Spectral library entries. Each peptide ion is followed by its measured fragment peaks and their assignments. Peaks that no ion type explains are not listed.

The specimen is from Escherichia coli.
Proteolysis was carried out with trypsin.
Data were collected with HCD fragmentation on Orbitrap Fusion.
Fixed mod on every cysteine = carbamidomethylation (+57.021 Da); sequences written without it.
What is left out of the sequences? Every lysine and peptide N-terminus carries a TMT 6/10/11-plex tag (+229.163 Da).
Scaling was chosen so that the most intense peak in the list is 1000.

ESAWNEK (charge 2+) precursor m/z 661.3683
331.224  680 (a1)
359.219  933 (b1)
376.282  1000 (y1)
418.256  189 (a2)
446.251  643 (b2)
489.293  359 (a3)
505.324  393 (y2)
517.288  810 (b3)
619.367  563 (y3)
652.863  550 (parent-NH3^2)
675.372  214 (a4)
703.367  361 (b4)
805.445  372 (y4)
817.409  303 (b5)
876.482  143 (y5)
946.450  170 (b6)
963.513  275 (y6)
Probability: 99%

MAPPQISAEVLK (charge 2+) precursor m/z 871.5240
226.118  126 (internal-PQ)
323.171  132 (internal-PPQ)
333.221  252 (a1)
339.202  50 (internal-PQI)
361.216  771 (b1)
376.281  421 (y1)
404.258  284 (a2)
432.253  1000 (b2)
436.255  147 (internal-PPQI)
489.365  273 (y2)
529.307  81 (b3)
588.433  229 (y3)
655.899  205 (y10^2)
717.475  83 (y4)
754.417  124 (b5)
788.512  147 (y5)
867.500  59 (b6)
875.543  288 (y6)
954.530  55 (b7)
988.629  92 (y7)
1099.667  42 (y8-NH3)
1100.661  46 (y8-NH3+i)
1154.612  66 (b9)
1155.614  84 (b9+i)
1213.737  136 (y9)
1253.682  51 (b10)
1293.785  46 (y10-NH3)
1310.790  199 (y10)
1381.833  65 (y11)
Probability: 99%

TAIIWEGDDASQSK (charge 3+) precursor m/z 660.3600
159.091  385 (imm W)
173.055  41 (internal-GD)
187.071  30 (internal-EG)
216.098  49 (internal-SQ)
287.185  74 (y3-H2O^2)
331.224  122 (b1)
374.266  31 (a2)
376.282  356 (y1)
402.261  293 (b2)
445.303  29 (y2-H2O)
463.314  736 (y2)
487.350  88 (a3)
515.345  793 (b3)
574.346  134 (y3-NH3)
591.372  285 (y3)
600.434  57 (a4)
628.429  1000 (b4)
678.404  388 (y4)
749.441  90 (y5)
786.511  49 (a5)
814.504  261 (b5)
864.467  39 (y6)
943.550  115 (b6)
979.499  52 (y7)
1036.516  81 (y8)
1230.624  60 (b9)
1231.628  82 (b9+i)
Probability: 99%

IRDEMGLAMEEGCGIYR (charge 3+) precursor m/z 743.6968
136.075  198 (imm Y)
158.092  112 (y1-NH3)
175.089  82 (internal-AM-CO)
175.118  330 (y1)
203.084  62 (internal-AM)
261.090  101 (internal-EM)
307.697  314 (b3^2)
321.155  176 (y2-NH3)
338.181  166 (y2)
343.260  81 (b1)
372.218  288 (b4^2)
437.738  104 (b5^2)
466.249  473 (b6^2)
508.287  223 (y4)
522.791  741 (b7^2)
558.309  1000 (b8^2)
614.388  63 (b3)
623.830  351 (b9^2)
668.316  145 (y5)
688.351  526 (b10^2)
725.338  609 (y6)
726.401  123 (b4-NH3)
737.692  153 (parent-H2O^3)
752.871  178 (b11^2)
781.382  92 (b12^2)
836.367  63 (y7-H2O)
854.380  636 (y7)
857.444  67 (b5-NH3)
861.398  135 (b13^2)
889.909  235 (b14^2)
914.464  382 (b6-NH3)
931.491  264 (b6)
965.411  109 (y8-H2O)
983.423  727 (y8)
1016.578  221 (a7)
1027.542  71 (b7-NH3)
1044.573  201 (b7)
1087.615  250 (a8)
1098.584  93 (b8-NH3)
1114.463  631 (y9)
1115.612  224 (b8)
1185.499  479 (y10)
1246.647  75 (b9)
1486.643  116 (y13)
Probability: 99%

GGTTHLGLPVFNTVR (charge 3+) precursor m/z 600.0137
110.071  682 (imm H)
120.080  32 (imm F)
169.133  183 (internal-PV-CO)
175.118  162 (y1)
197.128  114 (internal-PV)
251.149  25 (internal-HL)
274.187  23 (y2)
308.171  30 (internal-HLG)
333.184  207 (b5-H2O^2)
342.190  1000 (b5^2)
344.196  28 (internal-PVF)
375.234  31 (y3)
398.732  226 (b6^2)
416.736  70 (y7^2)
417.271  34 (a3)
427.242  689 (b7^2)
445.266  164 (b3)
472.251  42 (y4-NH3)
483.785  76 (b8^2)
484.285  83 (b8^2+i)
489.276  43 (y4)
528.303  251 (b4-H2O)
546.314  842 (b4)
619.320  24 (y5-NH3)
636.345  200 (y5)
655.377  75 (b11^2)
665.361  28 (b5-H2O)
683.372  243 (b5)
735.414  116 (y6)
796.457  47 (b6)
815.443  45 (y7-NH3)
832.465  838 (y7)
853.477  58 (b7)
945.550  52 (y8)
1002.570  354 (y9)
1003.573  404 (y9+i)
1115.651  105 (y10)
1116.657  138 (y10+i)
Probability: 99%